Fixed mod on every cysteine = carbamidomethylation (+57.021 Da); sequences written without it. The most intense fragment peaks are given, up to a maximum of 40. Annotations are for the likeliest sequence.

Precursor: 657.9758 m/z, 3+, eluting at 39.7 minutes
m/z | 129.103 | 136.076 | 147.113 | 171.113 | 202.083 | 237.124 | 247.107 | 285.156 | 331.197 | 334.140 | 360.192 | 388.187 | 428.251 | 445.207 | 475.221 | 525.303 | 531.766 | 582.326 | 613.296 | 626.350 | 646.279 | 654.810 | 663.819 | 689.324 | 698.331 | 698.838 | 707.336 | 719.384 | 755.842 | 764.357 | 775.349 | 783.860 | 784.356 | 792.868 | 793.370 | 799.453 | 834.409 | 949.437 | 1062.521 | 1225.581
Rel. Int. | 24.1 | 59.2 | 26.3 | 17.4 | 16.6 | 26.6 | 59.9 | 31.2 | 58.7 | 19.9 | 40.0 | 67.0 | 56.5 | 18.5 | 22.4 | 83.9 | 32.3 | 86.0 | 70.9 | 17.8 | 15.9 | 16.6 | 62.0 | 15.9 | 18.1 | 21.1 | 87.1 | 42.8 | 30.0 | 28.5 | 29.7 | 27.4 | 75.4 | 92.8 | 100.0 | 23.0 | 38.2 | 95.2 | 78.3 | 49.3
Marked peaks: 147.113 = y1, 331.197 = y3, 428.251 = y4, 525.303 = y5, 582.326 = y6, 719.384 = y7, 360.192 = y7^2, 834.409 = y8, 949.437 = y9, 475.221 = y9^2, 1062.521 = y10, 531.766 = y10^2, 1225.581 = y11, 613.296 = y11^2, 663.819 = y12^2, 707.336 = y13^2, 764.357 = y14^2, 792.868 = y15^2, 388.187 = b3, 445.207 = b4, 646.279 = b6, 129.103 = y1-H2O, 654.810 = y12-H2O^2, 698.331 = y13-H2O^2, 755.842 = y14-NH3^2, 783.860 = y15-H2O^2, 784.356 = y15-NH3^2, 247.107 = a2, 171.113 = LG internal, 202.083 = NS internal, 285.156 = LGN internal, 136.076 = Y immonium, 698.838 = y13-H2O^2 13C, 793.370 = y15^2 13C
Rank 1: (pyro)-QYLGNSTYLDDHGPPPSK (confidence 99%)
Mods: cyclisation to pyroglutamate on the N-terminus | Formula: C88H126N22O30 | Monoisotopic mass: 1970.9010 Da | Precursor error: +2.3 ppm | Intensity explained: 93% | Bond coverage: 14 of 17 | Measured neutral mass: 1970.906 Da

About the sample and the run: In terms of species, the sample is from Homo sapiens. Digest: trypsin. Fragmentation mode: HCD.